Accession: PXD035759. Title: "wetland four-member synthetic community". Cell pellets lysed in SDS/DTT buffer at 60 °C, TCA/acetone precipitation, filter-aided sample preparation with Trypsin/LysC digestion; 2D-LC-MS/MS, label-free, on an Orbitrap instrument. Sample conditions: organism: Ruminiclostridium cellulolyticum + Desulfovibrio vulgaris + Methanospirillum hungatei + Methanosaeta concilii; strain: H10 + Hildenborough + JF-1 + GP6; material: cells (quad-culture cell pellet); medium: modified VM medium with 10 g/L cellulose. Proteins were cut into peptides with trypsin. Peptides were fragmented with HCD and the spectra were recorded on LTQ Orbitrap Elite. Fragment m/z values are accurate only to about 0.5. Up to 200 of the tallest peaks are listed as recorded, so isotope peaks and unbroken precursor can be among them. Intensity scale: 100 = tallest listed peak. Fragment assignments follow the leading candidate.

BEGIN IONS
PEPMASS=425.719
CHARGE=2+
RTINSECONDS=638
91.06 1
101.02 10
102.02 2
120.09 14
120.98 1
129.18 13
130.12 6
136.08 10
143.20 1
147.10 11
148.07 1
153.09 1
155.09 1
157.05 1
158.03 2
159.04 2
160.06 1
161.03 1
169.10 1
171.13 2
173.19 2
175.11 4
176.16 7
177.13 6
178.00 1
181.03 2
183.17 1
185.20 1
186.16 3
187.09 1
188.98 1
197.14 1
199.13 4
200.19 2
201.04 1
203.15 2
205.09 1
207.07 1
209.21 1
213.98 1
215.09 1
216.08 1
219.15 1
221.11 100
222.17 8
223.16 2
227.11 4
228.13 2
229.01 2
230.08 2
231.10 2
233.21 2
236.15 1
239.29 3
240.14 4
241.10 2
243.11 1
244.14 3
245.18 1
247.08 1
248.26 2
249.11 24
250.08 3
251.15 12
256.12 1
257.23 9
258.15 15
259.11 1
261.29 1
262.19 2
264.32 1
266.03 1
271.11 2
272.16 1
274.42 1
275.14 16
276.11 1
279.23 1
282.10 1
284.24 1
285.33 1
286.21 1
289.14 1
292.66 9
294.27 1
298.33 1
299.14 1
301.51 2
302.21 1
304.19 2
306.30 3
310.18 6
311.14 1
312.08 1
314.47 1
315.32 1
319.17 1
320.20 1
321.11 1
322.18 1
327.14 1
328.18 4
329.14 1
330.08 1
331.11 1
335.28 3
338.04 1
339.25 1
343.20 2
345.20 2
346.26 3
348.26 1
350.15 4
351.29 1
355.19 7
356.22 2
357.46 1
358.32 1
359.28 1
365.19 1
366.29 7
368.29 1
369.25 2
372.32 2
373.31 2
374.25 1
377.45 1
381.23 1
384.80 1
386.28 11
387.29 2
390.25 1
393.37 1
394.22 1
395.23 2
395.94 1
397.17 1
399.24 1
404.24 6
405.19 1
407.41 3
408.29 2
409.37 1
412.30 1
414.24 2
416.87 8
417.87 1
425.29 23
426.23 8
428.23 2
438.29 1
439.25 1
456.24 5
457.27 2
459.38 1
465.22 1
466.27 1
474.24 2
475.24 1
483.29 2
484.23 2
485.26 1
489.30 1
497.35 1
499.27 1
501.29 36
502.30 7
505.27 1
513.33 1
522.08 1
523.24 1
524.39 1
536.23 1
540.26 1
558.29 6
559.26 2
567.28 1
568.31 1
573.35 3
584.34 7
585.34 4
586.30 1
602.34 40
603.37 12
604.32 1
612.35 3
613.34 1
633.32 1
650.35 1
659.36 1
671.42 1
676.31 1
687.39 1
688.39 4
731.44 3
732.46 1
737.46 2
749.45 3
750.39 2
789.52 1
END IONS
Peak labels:
* 120.09 = immonium F
* 129.18 = y1-H2O
* 147.10 = y1
* 221.11 = a2
* 249.11 = b2
* 251.15 = y4^2
* 257.23 = y2-H2O
* 258.15 = y2-NH3
* 275.14 = y2
* 292.66 = y5-H2O^2
* 350.15 = b3
* 351.29 = b3+i
* 386.28 = y3-H2O
* 387.29 = y3-H2O+i
* 404.24 = y3
* 405.19 = y3+i
* 483.29 = y4-H2O
* 501.29 = y4
* 502.30 = y4+i
* 558.29 = b5-H2O
* 559.26 = b5-H2O+i
* 584.34 = y5-H2O
* 602.34 = y5
* 603.37 = y5+i
* 731.44 = y6-H2O
* 732.46 = y6-H2O+i
* 749.45 = y6
Proposed sequence: TFTPEQK
P(correct): 99%
Elemental formula: C38H59N9O13
Share of listed intensity explained: 52%
Bonds covered: 6 of 6
Measured neutral mass: 849.423 Da